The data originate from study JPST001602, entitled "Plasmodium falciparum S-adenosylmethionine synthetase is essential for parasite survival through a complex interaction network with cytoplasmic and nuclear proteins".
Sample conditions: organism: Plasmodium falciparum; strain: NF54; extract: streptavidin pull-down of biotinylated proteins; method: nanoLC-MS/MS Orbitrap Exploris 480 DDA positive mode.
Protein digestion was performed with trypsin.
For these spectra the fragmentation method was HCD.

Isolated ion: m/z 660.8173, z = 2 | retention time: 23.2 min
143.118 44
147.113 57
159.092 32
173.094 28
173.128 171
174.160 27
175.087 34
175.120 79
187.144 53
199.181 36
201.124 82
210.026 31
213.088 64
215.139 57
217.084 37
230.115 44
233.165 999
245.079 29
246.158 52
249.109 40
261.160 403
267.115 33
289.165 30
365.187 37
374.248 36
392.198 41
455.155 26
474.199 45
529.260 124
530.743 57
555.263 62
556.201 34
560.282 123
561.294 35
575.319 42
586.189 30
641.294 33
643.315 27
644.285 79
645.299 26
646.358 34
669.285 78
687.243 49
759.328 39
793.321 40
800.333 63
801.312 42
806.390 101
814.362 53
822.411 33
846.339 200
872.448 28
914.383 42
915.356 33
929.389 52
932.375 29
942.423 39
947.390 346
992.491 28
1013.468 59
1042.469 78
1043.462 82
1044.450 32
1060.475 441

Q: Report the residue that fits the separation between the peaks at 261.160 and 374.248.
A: The separation is 113.088, consistent with leucine or isoleucine (L/I) at residue mass 113.084.

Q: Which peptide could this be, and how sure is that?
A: FILTSDDHMNK (99%)

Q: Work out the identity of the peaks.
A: {"147.11": "y(1)", "187.14": "int(LT-CO)", "215.14": "int(LT)", "233.17": "a(2)", "261.16": "b(2)", "374.25": "b(3)", "392.20": "y(3)", "455.16": "int(SDDH)", "474.20": "y(8)^2", "529.26": "y(4)", "530.74": "b(9)^2", "644.29": "y(5)", "846.34": "y(7)", "929.39": "y(8)-H2O", "947.39": "y(8)", "1042.47": "b(9)-H2O", "1043.46": "y(9)-NH3", "1060.48": "b(9)"}